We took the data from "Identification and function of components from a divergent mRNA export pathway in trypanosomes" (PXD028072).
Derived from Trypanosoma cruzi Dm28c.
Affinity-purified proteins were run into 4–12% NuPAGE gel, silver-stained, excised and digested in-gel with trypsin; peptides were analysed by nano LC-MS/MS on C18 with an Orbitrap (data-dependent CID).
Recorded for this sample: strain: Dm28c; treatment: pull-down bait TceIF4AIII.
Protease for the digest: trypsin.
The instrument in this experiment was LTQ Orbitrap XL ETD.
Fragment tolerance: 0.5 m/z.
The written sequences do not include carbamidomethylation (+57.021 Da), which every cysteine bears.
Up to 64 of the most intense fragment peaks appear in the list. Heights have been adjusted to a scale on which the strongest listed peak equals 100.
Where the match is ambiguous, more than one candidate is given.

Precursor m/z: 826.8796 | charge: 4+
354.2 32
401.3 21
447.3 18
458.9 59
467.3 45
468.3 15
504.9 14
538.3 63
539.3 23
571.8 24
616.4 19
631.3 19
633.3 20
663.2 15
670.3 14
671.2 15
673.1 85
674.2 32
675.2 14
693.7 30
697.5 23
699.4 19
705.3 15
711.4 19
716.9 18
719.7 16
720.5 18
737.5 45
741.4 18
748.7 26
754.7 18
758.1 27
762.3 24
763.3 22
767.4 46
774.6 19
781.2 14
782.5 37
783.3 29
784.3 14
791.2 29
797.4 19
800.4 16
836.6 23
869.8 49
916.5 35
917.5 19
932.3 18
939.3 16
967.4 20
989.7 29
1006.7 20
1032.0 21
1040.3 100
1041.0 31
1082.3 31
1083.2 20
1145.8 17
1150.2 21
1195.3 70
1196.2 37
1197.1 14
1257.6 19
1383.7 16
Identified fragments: 633.3 [y6] | 762.3 [y7] | 916.5 [y9] | 458.9 [y9++] | 571.8 [y11++] | 1257.6 [y12] | 1150.2 [y21++] | 767.4 [y21+++] | 869.8 [y24+++] | 699.4 [b6] | 447.3 [b8++] | 1006.7 [b9] | 774.6 [b14++] | 967.4 [b17++] | 1082.3 [b19++] | 1195.3 [b21++] | 917.5 [y9 isotope]
Interpretation: NHVGYQPPLPESEVKEQDDPEPGESAGENR (confidence 90%)
Modified residues: none
Error: -0.7 ppm
Backbone bonds with an ion: 10 of 29
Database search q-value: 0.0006
Residues whose order the peaks leave open: N1-Q6, P10-V14, K15-Q17, P20-E21, P22-G23, S25-R30